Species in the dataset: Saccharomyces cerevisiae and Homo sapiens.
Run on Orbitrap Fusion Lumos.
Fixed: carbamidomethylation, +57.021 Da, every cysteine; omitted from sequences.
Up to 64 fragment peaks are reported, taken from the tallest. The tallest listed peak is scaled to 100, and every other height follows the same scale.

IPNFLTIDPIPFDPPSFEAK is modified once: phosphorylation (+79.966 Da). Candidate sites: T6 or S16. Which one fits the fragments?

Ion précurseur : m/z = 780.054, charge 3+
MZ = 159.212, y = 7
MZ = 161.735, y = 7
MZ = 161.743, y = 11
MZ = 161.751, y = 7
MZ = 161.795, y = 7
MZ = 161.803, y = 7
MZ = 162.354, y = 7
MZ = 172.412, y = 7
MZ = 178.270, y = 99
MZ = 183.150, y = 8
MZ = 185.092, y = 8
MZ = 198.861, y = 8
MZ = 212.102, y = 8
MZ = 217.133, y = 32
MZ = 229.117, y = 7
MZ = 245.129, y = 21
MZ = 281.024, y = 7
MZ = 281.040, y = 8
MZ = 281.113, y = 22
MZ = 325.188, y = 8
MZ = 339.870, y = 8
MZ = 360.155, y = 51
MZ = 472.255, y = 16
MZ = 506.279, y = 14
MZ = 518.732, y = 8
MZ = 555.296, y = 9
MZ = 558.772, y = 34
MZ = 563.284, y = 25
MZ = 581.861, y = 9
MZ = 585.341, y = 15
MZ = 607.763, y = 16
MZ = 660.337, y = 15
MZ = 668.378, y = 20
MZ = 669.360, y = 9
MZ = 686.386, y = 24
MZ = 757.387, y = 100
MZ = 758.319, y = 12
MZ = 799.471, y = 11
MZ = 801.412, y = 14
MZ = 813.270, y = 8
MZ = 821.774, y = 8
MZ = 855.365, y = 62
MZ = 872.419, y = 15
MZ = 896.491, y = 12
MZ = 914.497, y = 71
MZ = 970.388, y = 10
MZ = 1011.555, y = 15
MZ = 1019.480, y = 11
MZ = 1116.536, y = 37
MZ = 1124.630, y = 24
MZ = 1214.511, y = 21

With the modification on S16 there is a fit to y7 at 855.365, b8 at 914.497 and b10 at 1124.630; with it on T6 there is not. The modification lies on S16, hence IPNFLTIDPIPFDPPS(+79.97)FEAK.

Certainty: 98%
Fragment annotation:
| m/z | ion |
|---|---|
| 758.319 | y6 |
| 855.365 | y7 +P |
| 970.388 | y8 +D |
| 1214.511 | y10 +PF |
| 607.763 | y10^2+ |
| 325.188 | b3 +IPN |
| 472.255 | b4 +F |
| 585.341 | b5 +L |
| 686.386 | b6 +T |
| 799.471 | b7 +I |
| 914.497 | b8 +D |
| 1011.555 | b9 +P |
| 1124.630 | b10 +I |
| 563.284 | y5-H3PO4 |
| 660.337 | y6-H3PO4 |
| 757.387 | y7-H3PO4 |
| 872.419 | y8-H3PO4 |
| 1019.480 | y9-H3PO4 |
| 1116.536 | y10-H3PO4 |
| 558.772 | y10-H3PO4^2+ |
| 668.378 | b6-H2O |
| 669.360 | b6-NH3 |
| 896.491 | b8-H2O |
| 183.150 | a2 |
| 212.102 | PN internal |
| 217.133 | PF-CO internal |
| 229.117 | ID internal |
| 245.129 | PF internal |
| 360.155 | PFD internal |